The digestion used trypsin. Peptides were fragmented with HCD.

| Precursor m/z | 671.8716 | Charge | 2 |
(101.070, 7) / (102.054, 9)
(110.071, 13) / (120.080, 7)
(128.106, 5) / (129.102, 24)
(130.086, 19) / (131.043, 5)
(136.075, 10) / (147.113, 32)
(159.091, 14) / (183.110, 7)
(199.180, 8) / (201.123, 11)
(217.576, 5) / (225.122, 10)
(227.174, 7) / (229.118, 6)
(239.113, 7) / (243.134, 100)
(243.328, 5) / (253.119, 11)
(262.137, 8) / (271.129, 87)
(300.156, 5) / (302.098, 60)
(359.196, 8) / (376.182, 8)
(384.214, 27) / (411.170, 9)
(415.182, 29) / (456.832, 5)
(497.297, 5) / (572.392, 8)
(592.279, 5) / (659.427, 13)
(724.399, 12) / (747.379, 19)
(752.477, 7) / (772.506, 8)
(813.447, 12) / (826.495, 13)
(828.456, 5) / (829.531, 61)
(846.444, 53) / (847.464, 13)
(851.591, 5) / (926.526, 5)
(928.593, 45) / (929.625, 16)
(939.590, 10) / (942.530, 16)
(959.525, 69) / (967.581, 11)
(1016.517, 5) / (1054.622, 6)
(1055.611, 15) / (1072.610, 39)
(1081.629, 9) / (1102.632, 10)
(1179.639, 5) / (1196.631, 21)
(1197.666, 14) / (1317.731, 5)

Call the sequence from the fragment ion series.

Precursor (2+) at m/z 671.8716: neutral mass 1341.729 Da.

y series, reading in from the C-terminus, initial value water plus a proton (19.018):
y1 147.113: +128.095 = K
y2 262.137: +115.024 = D
y3 376.182: +114.045 = N
y(n) 747.379: +371.197 = a stretch of undetermined residues
y(n) 846.444: +99.065 = V
y(n) 959.525: +113.081 = L/I
y(n) 1072.610: +113.085 = L/I
Going from the last y ion to the whole peptide (MH+): 270.13 = possibly N + R (order not shown)

The b series goes from the N-terminus, and its starting value is a proton (1.007):
b(n) 271.129: +270.122 = a stretch of undetermined residues
b(n) 384.214: +113.085 = L/I
b(n) 497.297: +113.083 = L/I
b(n) 752.477: +255.180 = possibly R + V (order not shown)
b(n) 1196.631: +444.154 = a stretch of undetermined residues
Difference between MH+ less water and the last b ion: 128.09 = K

From b 752.477, y 747.379 and the neutral mass: 156.11 = R
From b 752.477, y 376.182 and the neutral mass: 215.08 = possibly N + T, or Q + S (order not shown)

From these steps alone: [270.122 Da]LLVR[215.08 Da]NDK. Any L could be I.

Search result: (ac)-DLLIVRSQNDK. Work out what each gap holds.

(ac)-DL accounts for the 270.122 gap (calc. 270.122).
SQ accounts for the 215.08 gap (calc. 215.091).
The peptide's calculated mass is 1341.725 Da.

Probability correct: 99%
Assigned peaks: 243.134 a2, 271.129 b2, 959.525 y8, 846.444 y7, 1072.610 y9, 147.113 y1, 384.214 b3, 129.102 y1-H2O, 1196.631 b10, 130.086 y1-NH3, 747.379 y6, 253.119 b2-H2O, 199.180 internal LL-CO, 262.137 y2, 376.182 y3, 101.070 immonium Q, 752.477 b6, 227.174 internal LL, 497.297 b4